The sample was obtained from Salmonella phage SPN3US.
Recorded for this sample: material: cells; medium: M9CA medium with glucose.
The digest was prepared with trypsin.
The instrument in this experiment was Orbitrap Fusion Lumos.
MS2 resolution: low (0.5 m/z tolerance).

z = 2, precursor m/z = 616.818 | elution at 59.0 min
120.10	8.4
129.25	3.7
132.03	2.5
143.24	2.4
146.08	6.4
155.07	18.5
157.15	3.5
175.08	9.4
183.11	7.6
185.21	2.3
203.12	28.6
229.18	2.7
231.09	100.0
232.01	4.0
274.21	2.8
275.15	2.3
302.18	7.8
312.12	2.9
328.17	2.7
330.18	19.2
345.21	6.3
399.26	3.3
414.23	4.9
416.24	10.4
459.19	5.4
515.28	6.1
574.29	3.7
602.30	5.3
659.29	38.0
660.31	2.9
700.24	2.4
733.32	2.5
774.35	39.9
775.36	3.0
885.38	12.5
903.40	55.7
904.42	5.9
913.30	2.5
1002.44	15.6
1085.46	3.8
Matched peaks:
- 175.08: y_1 +R
- 345.21: y_3 +GL
- 416.24: y_4 +A
- 515.28: y_5 +V
- 602.30: y_6 +S
- 659.29: y_7 +G
- 774.35: y_8 +D
- 903.40: y_9 +E
- 1002.44: y_10 +V
- 231.09: b_2 +(+26)-FG
- 330.18: b_3 +V
- 459.19: b_4 +E
- 574.29: b_5 +D
- 157.15: y_1-H2O
- 328.17: y_3-NH3
- 399.26: y_4-NH3
- 885.38: y_9-H2O
- 312.12: b_3-H2O
- 700.24: b_7-H2O
- 146.08: a_1
- 203.12: a_2
- 302.18: a_3
- 120.10: imm. F
- 660.31: y_7 M+1
- 775.36: y_8 M+1
- 904.42: y_9 M+1
Peptide: (+26)-FGVEDGSVAGLR
How sure: more likely than not
Next best: none found
Observed mass: 1231.621 Da